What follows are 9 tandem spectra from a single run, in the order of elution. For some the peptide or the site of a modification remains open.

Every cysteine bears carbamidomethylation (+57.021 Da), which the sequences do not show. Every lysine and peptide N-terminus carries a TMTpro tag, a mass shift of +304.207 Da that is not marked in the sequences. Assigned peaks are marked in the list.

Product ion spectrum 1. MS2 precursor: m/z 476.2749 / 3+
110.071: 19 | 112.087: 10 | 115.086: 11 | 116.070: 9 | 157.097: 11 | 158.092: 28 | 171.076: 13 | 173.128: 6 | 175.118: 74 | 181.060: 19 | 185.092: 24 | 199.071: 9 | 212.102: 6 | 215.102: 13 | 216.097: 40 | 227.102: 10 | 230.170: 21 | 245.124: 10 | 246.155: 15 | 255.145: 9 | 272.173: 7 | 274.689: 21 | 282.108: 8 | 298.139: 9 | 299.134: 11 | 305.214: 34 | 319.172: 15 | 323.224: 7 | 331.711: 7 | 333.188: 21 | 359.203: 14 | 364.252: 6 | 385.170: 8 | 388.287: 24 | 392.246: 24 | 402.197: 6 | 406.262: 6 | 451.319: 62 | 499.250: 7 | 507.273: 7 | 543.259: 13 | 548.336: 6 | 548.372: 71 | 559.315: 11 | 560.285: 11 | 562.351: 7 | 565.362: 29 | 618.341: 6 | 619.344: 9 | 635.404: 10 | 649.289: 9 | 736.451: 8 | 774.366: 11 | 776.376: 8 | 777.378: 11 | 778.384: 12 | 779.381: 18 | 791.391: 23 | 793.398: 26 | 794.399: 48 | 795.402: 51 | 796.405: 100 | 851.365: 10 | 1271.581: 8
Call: no reliable match

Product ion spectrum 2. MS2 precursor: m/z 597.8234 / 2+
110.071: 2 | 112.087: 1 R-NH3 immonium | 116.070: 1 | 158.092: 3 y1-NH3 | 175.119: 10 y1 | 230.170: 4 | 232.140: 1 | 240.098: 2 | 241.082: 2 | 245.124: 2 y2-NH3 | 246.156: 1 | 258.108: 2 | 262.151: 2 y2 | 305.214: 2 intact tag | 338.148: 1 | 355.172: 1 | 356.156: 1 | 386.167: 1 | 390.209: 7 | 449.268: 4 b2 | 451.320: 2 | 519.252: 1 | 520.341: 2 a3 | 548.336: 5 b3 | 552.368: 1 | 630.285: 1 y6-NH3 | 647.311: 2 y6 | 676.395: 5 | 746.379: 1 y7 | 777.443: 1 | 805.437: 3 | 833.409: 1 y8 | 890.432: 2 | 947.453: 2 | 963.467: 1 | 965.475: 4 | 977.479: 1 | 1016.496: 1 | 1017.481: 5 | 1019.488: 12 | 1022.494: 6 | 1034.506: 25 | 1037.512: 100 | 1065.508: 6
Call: GSVAEQGSR
How sure: 0.70
Not ruled out: GSVAEGQSR, 0.10; anything else, 0.20
Two adjacent residues could be the other way round.

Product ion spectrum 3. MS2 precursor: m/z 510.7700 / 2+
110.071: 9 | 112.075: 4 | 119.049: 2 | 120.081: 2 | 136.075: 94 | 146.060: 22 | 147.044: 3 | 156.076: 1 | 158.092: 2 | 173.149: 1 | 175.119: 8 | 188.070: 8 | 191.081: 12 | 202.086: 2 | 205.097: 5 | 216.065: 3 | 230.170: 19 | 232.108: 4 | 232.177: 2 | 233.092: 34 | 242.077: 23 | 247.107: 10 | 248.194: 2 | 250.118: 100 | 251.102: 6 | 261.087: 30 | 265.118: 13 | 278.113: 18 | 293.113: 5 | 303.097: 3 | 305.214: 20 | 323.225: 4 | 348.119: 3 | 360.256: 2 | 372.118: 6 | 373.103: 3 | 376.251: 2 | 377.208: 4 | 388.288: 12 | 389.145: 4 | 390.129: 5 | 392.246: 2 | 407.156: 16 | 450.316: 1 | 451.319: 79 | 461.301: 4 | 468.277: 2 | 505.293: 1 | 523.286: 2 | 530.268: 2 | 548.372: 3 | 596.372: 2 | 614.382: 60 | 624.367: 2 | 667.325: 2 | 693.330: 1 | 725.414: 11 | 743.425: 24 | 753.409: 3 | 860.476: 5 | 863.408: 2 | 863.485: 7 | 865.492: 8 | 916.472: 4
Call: unknown

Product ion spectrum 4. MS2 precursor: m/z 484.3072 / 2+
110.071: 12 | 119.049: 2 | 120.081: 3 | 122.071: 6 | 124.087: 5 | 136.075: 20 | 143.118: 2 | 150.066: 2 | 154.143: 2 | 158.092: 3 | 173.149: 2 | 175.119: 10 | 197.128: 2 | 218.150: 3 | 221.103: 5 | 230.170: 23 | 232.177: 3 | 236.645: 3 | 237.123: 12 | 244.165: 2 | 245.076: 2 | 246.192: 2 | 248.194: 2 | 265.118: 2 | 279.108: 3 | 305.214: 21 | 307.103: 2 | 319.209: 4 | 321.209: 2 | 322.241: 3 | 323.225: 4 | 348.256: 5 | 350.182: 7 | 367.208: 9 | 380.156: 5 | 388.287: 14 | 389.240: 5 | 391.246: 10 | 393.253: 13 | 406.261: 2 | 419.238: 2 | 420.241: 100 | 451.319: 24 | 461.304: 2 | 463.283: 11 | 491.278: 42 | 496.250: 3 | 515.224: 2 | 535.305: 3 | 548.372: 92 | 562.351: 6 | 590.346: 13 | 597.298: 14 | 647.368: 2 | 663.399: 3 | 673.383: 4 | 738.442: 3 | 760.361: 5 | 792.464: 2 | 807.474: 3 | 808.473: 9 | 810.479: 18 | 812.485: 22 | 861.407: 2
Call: no confident match

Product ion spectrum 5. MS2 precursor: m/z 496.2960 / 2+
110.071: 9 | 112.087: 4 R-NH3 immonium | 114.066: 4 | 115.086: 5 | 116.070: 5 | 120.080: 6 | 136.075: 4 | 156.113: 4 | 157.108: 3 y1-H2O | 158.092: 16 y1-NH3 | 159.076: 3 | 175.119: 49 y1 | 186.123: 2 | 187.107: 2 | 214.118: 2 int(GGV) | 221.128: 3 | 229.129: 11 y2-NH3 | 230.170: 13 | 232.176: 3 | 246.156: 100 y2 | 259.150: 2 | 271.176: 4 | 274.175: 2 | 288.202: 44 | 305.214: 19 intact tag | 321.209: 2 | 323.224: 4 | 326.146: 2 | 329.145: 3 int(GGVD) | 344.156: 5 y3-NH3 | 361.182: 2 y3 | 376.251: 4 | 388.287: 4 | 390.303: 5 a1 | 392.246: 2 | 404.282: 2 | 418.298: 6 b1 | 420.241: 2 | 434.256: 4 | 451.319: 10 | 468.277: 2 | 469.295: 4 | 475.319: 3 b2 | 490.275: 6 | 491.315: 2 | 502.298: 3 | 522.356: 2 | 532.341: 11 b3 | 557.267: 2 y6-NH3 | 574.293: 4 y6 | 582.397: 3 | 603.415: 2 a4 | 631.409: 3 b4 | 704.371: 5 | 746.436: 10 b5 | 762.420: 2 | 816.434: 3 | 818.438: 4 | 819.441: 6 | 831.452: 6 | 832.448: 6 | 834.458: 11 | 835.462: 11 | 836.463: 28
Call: LGGVDAR
How sure: 0.85
Not ruled out: anything else, 0.15
Calculated mass: 990.5783 Da; Backbone bonds with an ion: 6 of 6

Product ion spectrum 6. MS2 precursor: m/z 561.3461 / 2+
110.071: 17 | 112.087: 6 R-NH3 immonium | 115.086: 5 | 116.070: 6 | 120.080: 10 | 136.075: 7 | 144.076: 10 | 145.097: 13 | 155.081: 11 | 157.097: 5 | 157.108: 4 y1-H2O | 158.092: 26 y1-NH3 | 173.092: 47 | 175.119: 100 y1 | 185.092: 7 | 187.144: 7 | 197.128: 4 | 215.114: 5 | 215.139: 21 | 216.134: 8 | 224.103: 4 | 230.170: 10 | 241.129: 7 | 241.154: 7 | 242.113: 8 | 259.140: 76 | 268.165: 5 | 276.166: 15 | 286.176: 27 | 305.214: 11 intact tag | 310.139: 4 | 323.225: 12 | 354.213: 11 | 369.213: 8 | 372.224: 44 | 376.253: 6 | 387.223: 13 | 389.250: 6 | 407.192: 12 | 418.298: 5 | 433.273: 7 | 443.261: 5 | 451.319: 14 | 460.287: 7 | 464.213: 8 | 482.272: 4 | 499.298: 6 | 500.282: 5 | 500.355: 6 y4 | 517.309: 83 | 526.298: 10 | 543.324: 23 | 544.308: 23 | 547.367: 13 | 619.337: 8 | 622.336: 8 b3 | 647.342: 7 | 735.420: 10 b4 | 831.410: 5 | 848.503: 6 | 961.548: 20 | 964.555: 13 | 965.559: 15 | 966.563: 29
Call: TTDIVIR
How sure: 0.15
Not ruled out: TSELLVR, 0.15; anything else, 0.70
The fragments do not clearly separate these candidates.

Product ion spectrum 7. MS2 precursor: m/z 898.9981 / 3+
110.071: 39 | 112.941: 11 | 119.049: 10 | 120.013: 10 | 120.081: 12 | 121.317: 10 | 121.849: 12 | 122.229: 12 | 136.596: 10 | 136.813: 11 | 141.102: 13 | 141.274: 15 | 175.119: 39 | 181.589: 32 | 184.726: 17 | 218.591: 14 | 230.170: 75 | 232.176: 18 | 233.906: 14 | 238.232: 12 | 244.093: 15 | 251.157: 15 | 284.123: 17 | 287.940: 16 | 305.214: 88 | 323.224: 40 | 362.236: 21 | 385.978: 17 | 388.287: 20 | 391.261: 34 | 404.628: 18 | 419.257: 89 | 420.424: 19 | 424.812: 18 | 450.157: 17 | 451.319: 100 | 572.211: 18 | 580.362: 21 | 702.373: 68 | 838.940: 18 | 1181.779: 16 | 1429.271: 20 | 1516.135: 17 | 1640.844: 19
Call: no reliable match

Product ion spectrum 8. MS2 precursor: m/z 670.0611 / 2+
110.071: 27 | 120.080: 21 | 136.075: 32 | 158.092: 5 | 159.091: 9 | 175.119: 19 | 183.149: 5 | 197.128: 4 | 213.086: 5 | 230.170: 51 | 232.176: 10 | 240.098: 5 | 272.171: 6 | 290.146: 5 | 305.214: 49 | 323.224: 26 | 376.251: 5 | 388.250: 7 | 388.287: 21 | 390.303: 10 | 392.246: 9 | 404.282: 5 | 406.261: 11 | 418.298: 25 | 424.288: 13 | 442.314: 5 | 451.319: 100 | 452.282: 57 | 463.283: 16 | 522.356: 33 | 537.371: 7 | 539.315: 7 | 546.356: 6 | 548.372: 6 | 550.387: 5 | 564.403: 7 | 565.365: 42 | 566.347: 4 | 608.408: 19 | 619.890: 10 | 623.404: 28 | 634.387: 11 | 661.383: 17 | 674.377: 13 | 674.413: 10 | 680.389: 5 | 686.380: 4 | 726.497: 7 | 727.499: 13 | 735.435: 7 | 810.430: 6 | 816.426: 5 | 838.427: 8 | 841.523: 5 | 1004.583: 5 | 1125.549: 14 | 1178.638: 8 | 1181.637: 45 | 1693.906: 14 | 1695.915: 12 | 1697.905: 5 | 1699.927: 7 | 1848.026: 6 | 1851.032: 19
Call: not identified

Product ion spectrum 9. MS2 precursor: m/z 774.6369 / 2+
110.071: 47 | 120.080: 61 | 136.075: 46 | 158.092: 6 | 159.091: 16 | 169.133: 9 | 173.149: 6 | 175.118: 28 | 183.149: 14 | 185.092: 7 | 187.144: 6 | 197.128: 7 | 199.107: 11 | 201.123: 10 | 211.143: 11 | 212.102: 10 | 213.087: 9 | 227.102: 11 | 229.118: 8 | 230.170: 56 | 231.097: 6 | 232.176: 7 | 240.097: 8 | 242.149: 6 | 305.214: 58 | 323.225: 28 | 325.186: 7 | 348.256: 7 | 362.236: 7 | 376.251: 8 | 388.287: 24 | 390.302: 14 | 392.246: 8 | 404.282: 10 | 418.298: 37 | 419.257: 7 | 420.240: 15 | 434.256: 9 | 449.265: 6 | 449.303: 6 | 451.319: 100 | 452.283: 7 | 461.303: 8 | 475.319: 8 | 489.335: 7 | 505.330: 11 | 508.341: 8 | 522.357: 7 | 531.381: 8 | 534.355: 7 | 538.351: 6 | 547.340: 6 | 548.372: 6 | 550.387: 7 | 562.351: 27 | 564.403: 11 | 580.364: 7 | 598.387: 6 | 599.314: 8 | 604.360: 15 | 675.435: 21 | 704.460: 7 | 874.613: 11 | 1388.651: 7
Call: none found

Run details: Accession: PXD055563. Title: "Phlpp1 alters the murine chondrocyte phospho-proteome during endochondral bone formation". The biological source of the sample is Mus musculus. Sample conditions: material: chondrocytes; extract: total protein (unenriched); fraction: 02. Digestion: trypsin. Mass spectrometer: Orbitrap Fusion Lumos.